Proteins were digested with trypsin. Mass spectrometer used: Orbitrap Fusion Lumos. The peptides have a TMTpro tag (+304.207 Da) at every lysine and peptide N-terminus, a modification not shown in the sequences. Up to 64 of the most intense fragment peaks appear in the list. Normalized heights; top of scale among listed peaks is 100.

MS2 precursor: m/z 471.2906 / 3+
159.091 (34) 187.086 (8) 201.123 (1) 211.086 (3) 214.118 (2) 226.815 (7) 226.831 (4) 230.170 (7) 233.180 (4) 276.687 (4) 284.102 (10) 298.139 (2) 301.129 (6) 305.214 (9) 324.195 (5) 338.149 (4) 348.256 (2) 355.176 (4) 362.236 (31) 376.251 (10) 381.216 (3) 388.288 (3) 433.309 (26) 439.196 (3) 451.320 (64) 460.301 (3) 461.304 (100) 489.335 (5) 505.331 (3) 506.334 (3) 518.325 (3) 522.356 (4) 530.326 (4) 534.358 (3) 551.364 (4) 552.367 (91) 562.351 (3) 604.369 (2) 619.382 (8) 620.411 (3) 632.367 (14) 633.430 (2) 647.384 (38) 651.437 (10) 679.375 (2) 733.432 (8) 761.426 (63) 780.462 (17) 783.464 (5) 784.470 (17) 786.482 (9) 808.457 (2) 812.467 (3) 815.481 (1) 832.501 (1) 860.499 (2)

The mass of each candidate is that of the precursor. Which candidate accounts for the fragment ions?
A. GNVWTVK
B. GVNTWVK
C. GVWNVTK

Candidate C.

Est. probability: 99%
Matched peaks:
ion	m/z
y1	451.320
y2	552.367
y2++	276.687
y3	651.437
b1	362.236
b2	461.304
b3	647.384
b4	761.426
b5	860.499
y2-H2O	534.358
y3-H2O	633.430
a2	433.309
a4	733.432
a5	832.501
VT internal	201.123
NV internal	214.118
WN internal	301.129
immonium W	159.091
intact tag	305.214